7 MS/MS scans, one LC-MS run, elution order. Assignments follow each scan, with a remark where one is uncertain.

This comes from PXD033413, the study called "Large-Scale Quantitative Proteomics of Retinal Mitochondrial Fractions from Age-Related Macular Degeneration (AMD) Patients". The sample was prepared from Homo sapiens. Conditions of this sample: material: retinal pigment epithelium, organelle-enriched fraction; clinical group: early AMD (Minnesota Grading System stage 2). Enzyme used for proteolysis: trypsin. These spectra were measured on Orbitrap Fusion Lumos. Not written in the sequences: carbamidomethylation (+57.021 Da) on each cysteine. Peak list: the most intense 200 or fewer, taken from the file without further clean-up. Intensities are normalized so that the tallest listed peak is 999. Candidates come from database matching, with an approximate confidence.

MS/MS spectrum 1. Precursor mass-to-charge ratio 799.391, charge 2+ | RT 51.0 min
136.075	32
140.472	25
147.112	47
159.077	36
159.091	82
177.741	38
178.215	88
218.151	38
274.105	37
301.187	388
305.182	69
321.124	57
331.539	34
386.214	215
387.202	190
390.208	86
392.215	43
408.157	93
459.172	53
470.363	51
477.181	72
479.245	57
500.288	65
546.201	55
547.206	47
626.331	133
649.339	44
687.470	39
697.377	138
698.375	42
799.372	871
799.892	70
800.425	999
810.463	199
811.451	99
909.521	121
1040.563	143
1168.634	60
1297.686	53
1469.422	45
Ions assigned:
390.208  y3
626.331  y5
697.377  y6
810.463  y7
909.521  y8
1040.563  y9
1168.634  y10
1297.686  y11
649.339  y11(2+)
159.077  a2
698.375  y6 13C
Possible peptides:
- DANEQMVLAHVTNR | secure, 99%
PTMs: none | Cleavages seen: 8 of 13 | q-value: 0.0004 | Observed mass: 1596.767 Da | Order not fixed by the main ion series: D1-N3, H10-V11, T12-R14

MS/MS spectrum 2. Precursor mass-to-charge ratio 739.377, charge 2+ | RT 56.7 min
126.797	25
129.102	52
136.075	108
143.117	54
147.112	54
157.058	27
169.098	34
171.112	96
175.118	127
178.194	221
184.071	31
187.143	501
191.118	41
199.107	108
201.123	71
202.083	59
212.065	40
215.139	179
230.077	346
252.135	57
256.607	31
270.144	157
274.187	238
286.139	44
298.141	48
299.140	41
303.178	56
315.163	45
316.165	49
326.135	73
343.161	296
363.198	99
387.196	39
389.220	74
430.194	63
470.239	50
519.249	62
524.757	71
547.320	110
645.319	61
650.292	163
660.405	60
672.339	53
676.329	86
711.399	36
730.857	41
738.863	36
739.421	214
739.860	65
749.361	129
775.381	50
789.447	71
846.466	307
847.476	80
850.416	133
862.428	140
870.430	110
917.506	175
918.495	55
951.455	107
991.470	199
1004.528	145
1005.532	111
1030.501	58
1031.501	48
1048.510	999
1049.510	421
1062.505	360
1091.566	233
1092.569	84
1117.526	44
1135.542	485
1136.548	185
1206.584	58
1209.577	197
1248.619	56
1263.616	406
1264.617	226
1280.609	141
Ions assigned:
175.118  y1
363.198  y3
547.320  y5
660.405  y6
789.447  y7
846.466  y8
917.506  y9
1004.528  y10
1091.566  y11
1206.584  y12
1263.616  y13
215.139  b2
187.143  a2
730.857  precursor-NH3(2+)
286.139  int(LGD)
847.476  y8 13C
1005.532  y10 13C
1092.569  y11 13C
1264.617  y13 13C
Possible peptides:
- TLGDSSAGEIALSTR | secure, 99%
PTMs: none | Cleavages seen: 11 of 14 | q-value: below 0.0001 | Observed mass: 1476.739 Da | Order not fixed by the main ion series: T1-L2, A11-L12, S13-T14
Probable second peptide in the scan: NDLSPTTVMSEGAR (2+, m/z 739.35): b2 230.077, y3 303.178, b3 343.161, b4 430.194, y5 519.249, y6 650.292, y7 749.361, y9 951.455, y10 1048.510, y11 1135.542, y12 1248.619

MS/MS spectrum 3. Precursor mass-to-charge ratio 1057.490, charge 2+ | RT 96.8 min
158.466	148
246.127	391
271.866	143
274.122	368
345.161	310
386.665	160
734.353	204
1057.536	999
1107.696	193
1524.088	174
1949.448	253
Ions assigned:
274.122  b2
734.353  b6
246.127  a2
Possible peptides:
- LCQKFGEYHKDDPSSFR | uncertain, 60%
Observed mass: 2112.965 Da

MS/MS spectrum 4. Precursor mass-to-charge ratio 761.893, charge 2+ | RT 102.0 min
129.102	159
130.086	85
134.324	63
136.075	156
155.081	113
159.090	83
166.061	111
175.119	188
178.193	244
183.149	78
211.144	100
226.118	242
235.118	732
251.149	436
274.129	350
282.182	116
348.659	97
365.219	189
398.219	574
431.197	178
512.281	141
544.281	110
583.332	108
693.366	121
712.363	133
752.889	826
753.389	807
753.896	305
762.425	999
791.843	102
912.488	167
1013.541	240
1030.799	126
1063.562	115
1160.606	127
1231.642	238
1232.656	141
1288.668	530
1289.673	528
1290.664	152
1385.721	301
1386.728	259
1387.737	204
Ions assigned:
175.119  y1
912.488  y7
1013.541  y8
1160.606  y9
1231.642  y10
1288.668  y11
1385.721  y12
693.366  y12(2+)
235.118  b2
274.129  b3-H2O
752.889  precursor-H2O(2+)
155.081  int(PG)
226.118  int(PGA)
136.075  imm Y
753.389  precursor-H2O(2+) 13C
753.896  precursor-H2O(2+) 13C2
1232.656  y10 13C
1289.673  y11 13C
1386.728  y12 13C
1387.737  y12 13C2
Possible peptides:
- HPGAFTSILNFYR | secure, 99%
PTMs: none | Cleavages seen: 7 of 12 | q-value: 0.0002 | Observed mass: 1521.771 Da | Order not fixed by the main ion series: S7-Y12

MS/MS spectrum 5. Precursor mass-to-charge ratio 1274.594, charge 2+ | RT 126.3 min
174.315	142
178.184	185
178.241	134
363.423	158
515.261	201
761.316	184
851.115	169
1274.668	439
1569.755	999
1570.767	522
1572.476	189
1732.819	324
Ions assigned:
515.261  y4
761.316  y6
1569.755  y14
1732.819  y15
1570.767  y14 13C
Possible peptides:
- SGSNLELDYPPALLTTDMDNPER | uncertain, 60%
Observed mass: 2547.173 Da

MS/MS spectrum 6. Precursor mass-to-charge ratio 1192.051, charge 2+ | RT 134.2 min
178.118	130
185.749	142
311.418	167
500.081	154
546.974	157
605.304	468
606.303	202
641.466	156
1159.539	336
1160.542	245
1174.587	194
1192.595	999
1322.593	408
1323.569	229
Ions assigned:
605.304  y5
1159.539  y10
1322.593  y11
606.303  y5 13C
1160.542  y10 13C
Possible peptides:
- AIGFGNDTWVYPDINDPEFGR | uncertain, 60%
Observed mass: 2382.087 Da

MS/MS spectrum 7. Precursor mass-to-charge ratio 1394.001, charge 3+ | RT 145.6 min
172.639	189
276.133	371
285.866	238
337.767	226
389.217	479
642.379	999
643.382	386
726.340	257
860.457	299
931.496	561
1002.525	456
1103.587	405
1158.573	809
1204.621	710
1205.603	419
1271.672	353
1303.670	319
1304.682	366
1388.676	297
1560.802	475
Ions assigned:
642.379  y6
860.457  y8
931.496  y9
1002.525  y10
1103.587  y11
1204.621  y12
1303.670  y13
1560.802  y16
276.133  b2
389.217  b3
1388.676  y26-NH3(2+)
643.382  y6 13C
1304.682  y13 13C
Possible peptides:
- QFLLDSGYFSDNILCHFCASMISGLVTTAASMPVDIAK | probable, 90%
PTMs: only the fixed ones | Cleavages seen: 10 of 37 | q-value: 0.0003 | Observed mass: 4178.981 Da | Order not fixed by the main ion series: Q1-F2, L4-I22, S23-L25, S31-M32, P33-K38